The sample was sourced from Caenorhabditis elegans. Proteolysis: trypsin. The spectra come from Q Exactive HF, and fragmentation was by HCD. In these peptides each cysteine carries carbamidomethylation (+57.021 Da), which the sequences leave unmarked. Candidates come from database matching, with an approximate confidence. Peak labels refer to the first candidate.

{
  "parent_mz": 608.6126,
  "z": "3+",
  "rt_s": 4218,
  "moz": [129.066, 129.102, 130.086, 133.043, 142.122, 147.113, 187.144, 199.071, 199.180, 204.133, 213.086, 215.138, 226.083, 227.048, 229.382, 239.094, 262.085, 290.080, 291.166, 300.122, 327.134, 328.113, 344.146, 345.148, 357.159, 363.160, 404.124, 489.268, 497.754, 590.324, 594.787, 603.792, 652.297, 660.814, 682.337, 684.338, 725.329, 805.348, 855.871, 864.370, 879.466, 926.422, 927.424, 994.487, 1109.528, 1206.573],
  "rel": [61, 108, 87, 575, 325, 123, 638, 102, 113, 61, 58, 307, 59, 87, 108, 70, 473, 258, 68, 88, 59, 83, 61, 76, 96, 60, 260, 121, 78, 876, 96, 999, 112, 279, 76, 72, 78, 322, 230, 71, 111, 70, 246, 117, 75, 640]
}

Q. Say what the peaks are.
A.
603.79: y11^2
1206.57: y11
187.14: a2
133.04: imm. C(cam)
262.09: int TC
805.35: y14^2
215.14: b2
660.81: y12^2
404.12: int CEN
290.08: int CE
855.87: y15^2
147.11: y1
489.27: y5
994.49: y9
652.30: y12-NH3^2
879.47: y8
129.10: y1-H2O
594.79: y11-H2O^2
357.16: b3-H2O
130.09: y1-NH3
328.11: int PDD
497.75: y9^2
725.33: y13^2
1109.53: y10
204.13: y2
213.09: int PD

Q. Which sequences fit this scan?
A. ITCENPDDSFRPSTGK, probability 0.99

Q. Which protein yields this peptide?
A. Acetyl-CoA carboxylase (pod-2, H2L0M0), residues 555 to 570.

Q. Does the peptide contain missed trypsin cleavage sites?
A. The peptide contains none.

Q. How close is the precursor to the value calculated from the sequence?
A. The theoretical value, m/z 608.6125, yields a relative error of +0.2 ppm.

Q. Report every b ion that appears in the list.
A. b2.